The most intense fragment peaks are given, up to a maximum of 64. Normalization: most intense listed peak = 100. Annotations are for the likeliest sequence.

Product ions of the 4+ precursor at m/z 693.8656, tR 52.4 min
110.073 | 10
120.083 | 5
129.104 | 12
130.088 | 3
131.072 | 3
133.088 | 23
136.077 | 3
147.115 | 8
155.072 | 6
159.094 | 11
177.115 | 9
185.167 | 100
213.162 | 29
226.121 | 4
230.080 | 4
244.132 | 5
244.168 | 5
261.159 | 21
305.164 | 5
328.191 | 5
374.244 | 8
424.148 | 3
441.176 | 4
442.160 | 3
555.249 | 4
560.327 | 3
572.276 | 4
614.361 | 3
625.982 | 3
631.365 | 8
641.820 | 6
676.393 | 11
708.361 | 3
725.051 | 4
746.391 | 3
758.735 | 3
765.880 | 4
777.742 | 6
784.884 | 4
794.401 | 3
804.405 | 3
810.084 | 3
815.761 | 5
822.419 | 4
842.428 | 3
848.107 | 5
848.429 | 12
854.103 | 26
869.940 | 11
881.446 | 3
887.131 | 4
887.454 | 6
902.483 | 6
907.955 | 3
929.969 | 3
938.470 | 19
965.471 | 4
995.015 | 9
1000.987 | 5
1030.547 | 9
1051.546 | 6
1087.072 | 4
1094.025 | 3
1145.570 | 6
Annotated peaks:
- immonium H, 110.073
- y1-18, 129.104
- y1-17, 130.088
- y1, 147.115
- immonium W, 159.094
- a2, 185.167
- b2, 213.162
- internal DN, 230.080
- y2-17, 244.132
- y2, 261.159
- b3, 328.191
- y3, 374.244
- y4, 560.327
- y18^3, 625.982
- y5, 631.365
- y12^2, 641.820
- y21^3, 725.051
- y6, 746.391
- y22^3, 758.735
- y23^3, 777.742
- y15^2, 784.884
- y24^3, 815.761
- y25^3, 854.103
- y17^2, 869.940
- y26^3, 887.131
- y8, 902.483
- y18^2, 938.470
- y19^2, 995.015
- y10, 1030.547
- y20^2, 1051.546
- y21^2, 1087.072
- y11, 1145.570
Rank 1: LVDNGTALIHGITGQHDGAGVDAWINK (prob. 99%)
Monoisotopic mass: 2771.3991 Da
Measured neutral mass: 2771.433 Da
Residues the ladder does not order: G11-I12, T13-Q15, G18-A19, G20-V21

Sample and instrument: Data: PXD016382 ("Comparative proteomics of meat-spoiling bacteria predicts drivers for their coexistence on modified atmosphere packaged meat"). The sample: material: bacterial cells; medium: meat simulation medium; time: exponential growth phase. Protease for the digest: trypsin. MS/MS on Q Exactive HF-X, fragmentation by HCD.